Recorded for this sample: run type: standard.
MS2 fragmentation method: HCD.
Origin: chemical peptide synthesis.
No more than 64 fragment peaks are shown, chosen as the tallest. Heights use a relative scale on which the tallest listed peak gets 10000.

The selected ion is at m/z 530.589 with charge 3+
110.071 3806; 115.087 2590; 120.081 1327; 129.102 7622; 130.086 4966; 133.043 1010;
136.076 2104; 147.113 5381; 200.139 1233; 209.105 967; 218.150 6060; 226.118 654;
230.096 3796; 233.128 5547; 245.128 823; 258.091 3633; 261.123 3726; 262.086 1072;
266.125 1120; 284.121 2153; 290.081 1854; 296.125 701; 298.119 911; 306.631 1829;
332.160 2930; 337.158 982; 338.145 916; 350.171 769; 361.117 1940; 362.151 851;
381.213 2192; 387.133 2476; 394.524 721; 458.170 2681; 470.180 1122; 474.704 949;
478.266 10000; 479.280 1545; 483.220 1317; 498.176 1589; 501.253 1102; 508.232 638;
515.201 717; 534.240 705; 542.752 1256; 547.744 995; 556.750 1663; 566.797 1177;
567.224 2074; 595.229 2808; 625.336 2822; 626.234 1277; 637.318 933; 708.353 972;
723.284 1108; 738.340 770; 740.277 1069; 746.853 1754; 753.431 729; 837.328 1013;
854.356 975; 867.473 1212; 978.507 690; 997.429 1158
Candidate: PC[Carbamidomethyl]EAHQNKFPYAK (very high, 99%)
Intensity explained: 80%; Cleavages seen: 12 of 12; Order not fixed by the main ion series: none
Peak assignments:
110.071	Imm-H
120.081	Imm-F
129.102	y1-H2O
130.086	y1-NH3
133.043	Imm-C(cam)
136.076	Imm-Y
147.113	y1
200.139	y2-H2O
209.105	internal AH
218.150	y2
230.096	a2
233.128	internal PY-CO
245.128	internal FP
258.091	b2
261.123	internal PY
262.086	internal C[Carbamidomethyl]E-CO
266.125	internal HQ
290.081	internal C[Carbamidomethyl]E
298.119	b5++
332.160	internal PYA
338.145	internal EAH
361.117	internal C[Carbamidomethyl]EA
362.151	b6++
381.213	y3
387.133	b3
458.170	b4
474.704	b8-NH3++
478.266	y4
483.220	b8++
498.176	internal C[Carbamidomethyl]EAH
547.744	b9-H2O++
556.750	b9++
566.797	y9++
595.229	b5
625.336	y5
723.284	b6
738.340	y12-NH3++
746.853	y12++
753.431	y6
837.328	b7
867.473	y7
978.507	y8-NH3